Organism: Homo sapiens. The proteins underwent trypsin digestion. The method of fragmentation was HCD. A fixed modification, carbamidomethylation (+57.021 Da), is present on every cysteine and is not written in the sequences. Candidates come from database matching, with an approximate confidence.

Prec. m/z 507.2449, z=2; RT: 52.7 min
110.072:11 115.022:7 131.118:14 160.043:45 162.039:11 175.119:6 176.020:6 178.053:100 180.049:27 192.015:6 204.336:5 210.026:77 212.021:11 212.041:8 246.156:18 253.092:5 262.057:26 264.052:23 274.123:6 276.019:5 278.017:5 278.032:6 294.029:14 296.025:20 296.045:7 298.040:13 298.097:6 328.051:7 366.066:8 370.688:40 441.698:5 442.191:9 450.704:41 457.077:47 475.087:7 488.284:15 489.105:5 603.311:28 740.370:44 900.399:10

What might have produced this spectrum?
ICHDLEAR (confidence 0.99)

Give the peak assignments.
110.072: Imm-H, 175.119: y1, 246.156: y2, 274.123: b2, 370.688: y6 2+, 441.698: y7-H2O 2+, 442.191: y7-NH3 2+, 450.704: y7 2+, 488.284: y4, 603.311: y5, 740.370: y6, 900.399: y7

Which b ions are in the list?
b2.